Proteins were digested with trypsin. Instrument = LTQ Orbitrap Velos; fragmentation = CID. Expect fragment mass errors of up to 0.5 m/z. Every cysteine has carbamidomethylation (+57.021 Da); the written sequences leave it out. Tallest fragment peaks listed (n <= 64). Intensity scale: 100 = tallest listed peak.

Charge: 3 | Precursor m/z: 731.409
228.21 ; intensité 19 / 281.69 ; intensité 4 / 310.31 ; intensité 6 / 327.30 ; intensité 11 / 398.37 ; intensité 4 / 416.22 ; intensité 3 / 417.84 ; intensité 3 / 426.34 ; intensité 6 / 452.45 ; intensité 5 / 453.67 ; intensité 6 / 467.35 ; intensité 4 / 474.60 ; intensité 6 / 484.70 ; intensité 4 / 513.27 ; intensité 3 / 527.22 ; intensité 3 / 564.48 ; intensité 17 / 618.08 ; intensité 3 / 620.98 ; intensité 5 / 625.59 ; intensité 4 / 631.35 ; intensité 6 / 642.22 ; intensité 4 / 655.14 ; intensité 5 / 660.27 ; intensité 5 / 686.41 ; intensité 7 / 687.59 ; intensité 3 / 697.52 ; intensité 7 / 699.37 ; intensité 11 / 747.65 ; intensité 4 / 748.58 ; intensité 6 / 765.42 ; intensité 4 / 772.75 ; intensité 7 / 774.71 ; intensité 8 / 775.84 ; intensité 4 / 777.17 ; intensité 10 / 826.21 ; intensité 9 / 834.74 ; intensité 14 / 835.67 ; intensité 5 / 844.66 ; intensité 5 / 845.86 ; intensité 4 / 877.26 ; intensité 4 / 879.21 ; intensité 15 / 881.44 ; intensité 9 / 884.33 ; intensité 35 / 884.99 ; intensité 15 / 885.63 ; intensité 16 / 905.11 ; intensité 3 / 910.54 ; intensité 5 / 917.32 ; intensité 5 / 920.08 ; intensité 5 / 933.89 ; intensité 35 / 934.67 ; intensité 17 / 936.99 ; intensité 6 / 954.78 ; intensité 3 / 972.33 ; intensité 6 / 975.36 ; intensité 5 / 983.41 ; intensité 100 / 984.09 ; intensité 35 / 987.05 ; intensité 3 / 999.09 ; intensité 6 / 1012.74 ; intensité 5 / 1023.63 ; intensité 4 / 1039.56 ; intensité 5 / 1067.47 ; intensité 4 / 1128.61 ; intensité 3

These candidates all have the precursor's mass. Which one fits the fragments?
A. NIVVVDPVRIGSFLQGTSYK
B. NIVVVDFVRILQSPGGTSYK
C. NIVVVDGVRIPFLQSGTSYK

C
Counting the matched b and y ions gives 14 for A, 13 for B and 19 for C.

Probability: 99%
Fragment ions: 564.48 y10++; 620.98 y11++; 699.37 y12++; 748.58 y13++; 777.17 y14++; 834.74 y15++; 884.33 y16++; 933.89 y17++; 983.41 y18++; 228.21 b2; 327.30 b3; 426.34 b4; 697.52 b7; 1023.63 b19++